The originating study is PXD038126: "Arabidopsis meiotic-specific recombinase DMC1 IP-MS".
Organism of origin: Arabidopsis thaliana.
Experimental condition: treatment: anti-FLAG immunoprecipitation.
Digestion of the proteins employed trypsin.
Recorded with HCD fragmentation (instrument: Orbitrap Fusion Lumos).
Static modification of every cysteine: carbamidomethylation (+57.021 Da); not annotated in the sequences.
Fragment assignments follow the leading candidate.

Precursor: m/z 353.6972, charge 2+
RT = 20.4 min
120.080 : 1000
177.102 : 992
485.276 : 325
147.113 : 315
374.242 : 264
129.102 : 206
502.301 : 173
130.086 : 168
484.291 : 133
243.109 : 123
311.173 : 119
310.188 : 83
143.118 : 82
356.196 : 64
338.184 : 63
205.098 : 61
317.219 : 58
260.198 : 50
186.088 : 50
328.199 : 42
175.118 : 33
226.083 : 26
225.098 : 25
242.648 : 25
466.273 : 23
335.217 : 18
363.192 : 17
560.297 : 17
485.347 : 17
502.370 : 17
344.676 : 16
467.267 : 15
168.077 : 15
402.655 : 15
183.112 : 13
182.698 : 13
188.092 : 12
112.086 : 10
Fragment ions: y1+ +K = 147.113, y2+ +I = 260.198, y3+ +G = 317.219, y4+ +G = 374.242, y5+ +Q = 502.301, b2+ +GF = 205.098, y1-H2O+ = 129.102, y1-NH3+ = 130.086, y5-NH3+ = 485.276, a2+ = 177.102, internal QG = 186.088, internal QGG = 243.109, internal QGGI = 356.196, Imm-F = 120.080
Top hit: GFQGGIK
Posterior probability: 98%
PTMs: none | Chemical formula: C32H51N9O9 | Monoisotopic mass: 705.3810 Da | Neutral mass: 705.380 Da | Residues whose order the peaks leave open: G1-F2